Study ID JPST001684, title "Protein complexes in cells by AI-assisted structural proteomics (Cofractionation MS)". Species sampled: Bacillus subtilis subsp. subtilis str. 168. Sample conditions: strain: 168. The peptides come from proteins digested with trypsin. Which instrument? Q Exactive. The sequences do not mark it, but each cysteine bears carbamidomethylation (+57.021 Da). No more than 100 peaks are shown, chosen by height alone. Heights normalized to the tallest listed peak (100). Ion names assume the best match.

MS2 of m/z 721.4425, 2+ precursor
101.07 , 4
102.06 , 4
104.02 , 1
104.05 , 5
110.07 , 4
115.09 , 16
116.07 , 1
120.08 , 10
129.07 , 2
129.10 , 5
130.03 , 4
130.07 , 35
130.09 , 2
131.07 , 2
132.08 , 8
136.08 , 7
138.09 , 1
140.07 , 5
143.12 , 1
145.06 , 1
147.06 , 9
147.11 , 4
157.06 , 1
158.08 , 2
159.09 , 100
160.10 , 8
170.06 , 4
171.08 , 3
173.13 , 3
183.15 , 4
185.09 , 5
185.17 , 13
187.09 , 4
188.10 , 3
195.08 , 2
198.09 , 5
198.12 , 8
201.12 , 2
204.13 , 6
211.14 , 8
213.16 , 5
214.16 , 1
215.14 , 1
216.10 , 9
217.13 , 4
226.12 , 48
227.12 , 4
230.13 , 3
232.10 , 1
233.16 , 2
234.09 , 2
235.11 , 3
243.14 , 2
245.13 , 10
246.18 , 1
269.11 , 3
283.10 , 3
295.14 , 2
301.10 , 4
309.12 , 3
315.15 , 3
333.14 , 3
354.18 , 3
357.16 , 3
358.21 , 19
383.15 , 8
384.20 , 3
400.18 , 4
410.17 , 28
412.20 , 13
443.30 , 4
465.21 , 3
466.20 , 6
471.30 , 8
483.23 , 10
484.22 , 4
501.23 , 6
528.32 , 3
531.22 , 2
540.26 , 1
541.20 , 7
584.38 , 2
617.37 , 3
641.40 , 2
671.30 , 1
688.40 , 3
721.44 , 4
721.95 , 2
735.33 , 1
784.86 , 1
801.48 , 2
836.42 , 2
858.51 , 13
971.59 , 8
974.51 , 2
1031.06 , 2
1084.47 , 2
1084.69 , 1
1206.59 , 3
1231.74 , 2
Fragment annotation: y1 +K = 147.11 | y2 +G = 204.13 | y7 = 617.37 | y8 +A = 688.40 | y9 +I = 801.48 | y10 +G = 858.51 | y11 +I = 971.59 | y13 +FI = 1231.74 | b2 +IP = 211.14 | b3 +F = 358.21 | b4 +I = 471.30 | b5 +I = 584.38 | b6 +G = 641.40 | y1-H2O = 129.10 | y1-NH3 = 130.09 | a2 = 183.15 | a4 = 443.30 | imm F = 120.08
Peptide candidates:
  IPFIIGIAGSVAVGK	0.99
Mods: none; Elemental formula: C69H116N16O17; Error: +0.0 ppm; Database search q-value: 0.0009; Protein: Pantothenate kinase (coaA, P54556); Residues: 88-102